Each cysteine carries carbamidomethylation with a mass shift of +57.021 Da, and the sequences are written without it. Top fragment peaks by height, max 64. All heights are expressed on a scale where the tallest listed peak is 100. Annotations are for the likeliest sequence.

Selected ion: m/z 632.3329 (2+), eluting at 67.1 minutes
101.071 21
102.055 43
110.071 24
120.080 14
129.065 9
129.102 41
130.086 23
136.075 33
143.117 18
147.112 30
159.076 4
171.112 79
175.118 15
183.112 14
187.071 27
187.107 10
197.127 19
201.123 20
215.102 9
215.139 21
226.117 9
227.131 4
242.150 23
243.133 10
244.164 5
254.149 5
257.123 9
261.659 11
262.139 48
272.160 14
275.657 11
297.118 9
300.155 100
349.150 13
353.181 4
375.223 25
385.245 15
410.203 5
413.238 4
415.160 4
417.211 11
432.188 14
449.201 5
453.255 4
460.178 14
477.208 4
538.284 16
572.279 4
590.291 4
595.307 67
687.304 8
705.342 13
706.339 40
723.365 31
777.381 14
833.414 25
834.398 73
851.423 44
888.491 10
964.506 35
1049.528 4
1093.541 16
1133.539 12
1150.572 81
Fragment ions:
147.112 y1 +K
262.139 y2 +D
375.223 y3 +L
538.284 y4 +Y
595.307 y5 +G
723.365 y6 +Q
851.423 y7 +Q
964.506 y8 +I
1093.541 y9 +E
1150.572 y10 +G
171.112 b2 +IG
300.155 b3 +E
413.238 b4 +I
129.102 y1-H2O
130.086 y1-NH3
706.339 y6-NH3
353.181 y6-H2O²⁺
833.414 y7-H2O
834.398 y7-NH3
417.211 y7-H2O²⁺
1133.539 y10-NH3
143.117 a2
272.160 a3
385.245 a4
159.076 internal-GE-CO
187.071 internal-GE
215.139 internal-EI-CO
242.150 internal-IQ
243.133 internal-EI
257.123 internal-QQ
349.150 internal-QGY
449.201 internal-GYLD
477.208 internal-QQGY
101.071 Imm-Q
102.055 Imm-E
136.075 Imm-Y
Best match: IGEIQQGYLDK
Est. probability: 99%
Explained intensity: 79% | Source protein: Protein RER1C,Protein RER1,Protein RER1 homolog,Protein RER1D,Protein rer1,Protein RER1B,Protein RER1A (MEDL_62382, A0A8S3V7N6) | Residues: 54-64 | Species: Mytilus edulis

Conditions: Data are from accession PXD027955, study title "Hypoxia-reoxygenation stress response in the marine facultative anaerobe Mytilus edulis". The sample was prepared from Mytilus edulis. Experimental condition: material: digestive gland mitochondria; extract: phosphoprotein enrichment; treatment: hypoxia-reoxygenation (10 min anoxia, 15 min reoxygenation). Proteolytic enzyme: trypsin. MS/MS acquired on Q Exactive.